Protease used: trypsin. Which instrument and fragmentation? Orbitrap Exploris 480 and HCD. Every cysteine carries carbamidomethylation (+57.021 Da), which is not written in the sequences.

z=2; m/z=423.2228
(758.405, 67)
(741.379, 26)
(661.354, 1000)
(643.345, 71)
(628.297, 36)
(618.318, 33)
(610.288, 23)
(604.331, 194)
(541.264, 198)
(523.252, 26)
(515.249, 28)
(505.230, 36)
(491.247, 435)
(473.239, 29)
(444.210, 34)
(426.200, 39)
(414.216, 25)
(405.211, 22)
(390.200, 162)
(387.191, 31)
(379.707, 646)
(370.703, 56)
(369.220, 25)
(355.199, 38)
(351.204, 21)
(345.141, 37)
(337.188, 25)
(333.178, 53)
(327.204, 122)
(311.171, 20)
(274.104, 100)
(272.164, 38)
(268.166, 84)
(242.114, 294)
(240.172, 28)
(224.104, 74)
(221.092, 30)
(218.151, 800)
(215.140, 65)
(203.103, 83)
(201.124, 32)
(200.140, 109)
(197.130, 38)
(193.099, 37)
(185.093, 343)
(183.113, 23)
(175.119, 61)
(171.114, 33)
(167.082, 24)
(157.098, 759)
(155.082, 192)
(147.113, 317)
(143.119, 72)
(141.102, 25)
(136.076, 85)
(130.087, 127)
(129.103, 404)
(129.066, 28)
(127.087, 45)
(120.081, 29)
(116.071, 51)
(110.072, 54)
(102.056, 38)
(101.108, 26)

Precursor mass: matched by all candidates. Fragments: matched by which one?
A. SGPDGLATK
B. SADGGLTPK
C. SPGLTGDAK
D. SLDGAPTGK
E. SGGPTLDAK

Final answer: C, SPGLTGDAK. For the b and y ions, the match counts are 5 for A, 4 for B, 13 for C, 6 for D and 6 for E.

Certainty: 99%
Assigned peaks:
y7	661.35
y2	218.15
a2	157.10
y8++	379.71
y5	491.25
y1-H2O	129.10
b2	185.09
y1	147.11
b3	242.11
int(PGLTGD)	541.26
y6	604.33
int(PG)	155.08
y4	390.20
y1-NH3	130.09
a4	327.20
y2-H2O	200.14
int(TGD)	274.10
int(PGL)	268.17
b3-H2O	224.10
int(GL-CO)	143.12
y7-H2O	643.35
y8	758.41
int(LT)	215.14
y8-H2O++	370.70
y3	333.18
int(PG-CO)	127.09
int(LT-H2O)	197.13
b4	355.20
int(TGDA)	345.14
b7	628.30
int(GL)	171.11
y2-NH3	201.12
int(LTGD)	387.19
y5-H2O	473.24
imm(K)	101.11
y8-NH3	741.38
b4-H2O	337.19
parent-H2O++	414.22
b2-H2O	167.08
b7-H2O	610.29